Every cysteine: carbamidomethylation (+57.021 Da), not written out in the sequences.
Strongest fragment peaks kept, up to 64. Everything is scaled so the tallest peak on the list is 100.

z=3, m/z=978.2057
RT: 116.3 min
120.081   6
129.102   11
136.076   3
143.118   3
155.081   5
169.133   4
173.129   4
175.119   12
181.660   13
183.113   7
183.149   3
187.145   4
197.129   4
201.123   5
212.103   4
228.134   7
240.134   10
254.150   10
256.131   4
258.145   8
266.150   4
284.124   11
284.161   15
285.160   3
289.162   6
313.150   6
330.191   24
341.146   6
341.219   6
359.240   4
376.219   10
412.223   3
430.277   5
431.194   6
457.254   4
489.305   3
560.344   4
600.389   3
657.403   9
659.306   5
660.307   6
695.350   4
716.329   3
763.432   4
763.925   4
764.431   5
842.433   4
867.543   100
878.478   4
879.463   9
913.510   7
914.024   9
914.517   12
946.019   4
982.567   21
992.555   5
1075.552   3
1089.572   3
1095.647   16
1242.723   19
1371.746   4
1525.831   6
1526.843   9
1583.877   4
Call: STLLNLISGIEKPTTGDVTIN[Deamidated]GFAITQK
Match confidence: 85%
Other contenders: anything else [15%]
Mods: deamidation on N21 | Calculated monoisotopic mass: 2931.5805 Da | From protein: Uncharacterized ABC transporter ATP-binding protein Rv0986 (Rv0986, P9WQK1) | Measured neutral mass: 2931.595 Da | Stretches of unproven order: S1-I7, S8-T19, G22-F23, T26-K28
Fragment annotation: imm F at 120.081, y1-H2O at 129.102, y2-NH3 at 258.145, b3-H2O at 284.161, y3 at 376.219, y4 at 489.305, y5 at 560.344, y7 at 764.431, y8 at 879.463, y9 at 992.555, y21^2 at 1089.572

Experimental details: Species sampled: Mycobacterium tuberculosis H37Rv. The digest was prepared with trypsin. MS/MS acquired on Orbitrap Eclipse.